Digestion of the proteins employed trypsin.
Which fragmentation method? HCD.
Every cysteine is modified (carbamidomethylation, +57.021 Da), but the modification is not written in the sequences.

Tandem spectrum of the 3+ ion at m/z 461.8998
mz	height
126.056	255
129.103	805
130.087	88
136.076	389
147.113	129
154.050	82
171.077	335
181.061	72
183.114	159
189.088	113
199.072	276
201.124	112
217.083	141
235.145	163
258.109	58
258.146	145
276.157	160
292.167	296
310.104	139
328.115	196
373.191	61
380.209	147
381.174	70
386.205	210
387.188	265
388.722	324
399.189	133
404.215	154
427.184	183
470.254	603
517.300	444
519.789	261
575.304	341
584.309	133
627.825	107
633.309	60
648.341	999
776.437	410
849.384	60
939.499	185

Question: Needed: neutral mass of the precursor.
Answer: 1382.678 Da, from (m/z − 1.00728) × 3.

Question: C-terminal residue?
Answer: The residue is lysine (K).

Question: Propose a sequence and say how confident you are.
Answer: ESEVYKMLQEK, confident

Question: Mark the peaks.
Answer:
147.113	y1
276.157	y2
404.215	y3
517.300	y4
648.341	y5
776.437	y6
388.722	y6^2+
939.499	y7
470.254	y7^2+
519.789	y8^2+
584.309	y9^2+
627.825	y10^2+
217.083	b2
129.103	y1-H2O
130.087	y1-NH3
258.146	y2-H2O
386.205	y3-H2O
387.188	y3-NH3
380.209	y6-NH3^2+
575.304	y9-H2O^2+
199.072	b2-H2O
328.115	b3-H2O
427.184	b4-H2O
849.384	b7-H2O
189.088	a2
258.109	internal QE
292.167	internal YK
373.191	internal MLQ
136.076	imm. Y

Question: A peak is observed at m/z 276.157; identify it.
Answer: The signal at m/z 276.157 is annotated y2: the last 2 residues (EK), charge 1+.

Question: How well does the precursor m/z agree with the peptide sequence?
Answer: Theoretical m/z = 461.8990, thus error = +1.7 ppm.

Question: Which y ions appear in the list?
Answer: y1, y2, y3, y4, y5, y6, y7, y8, y9 and y10.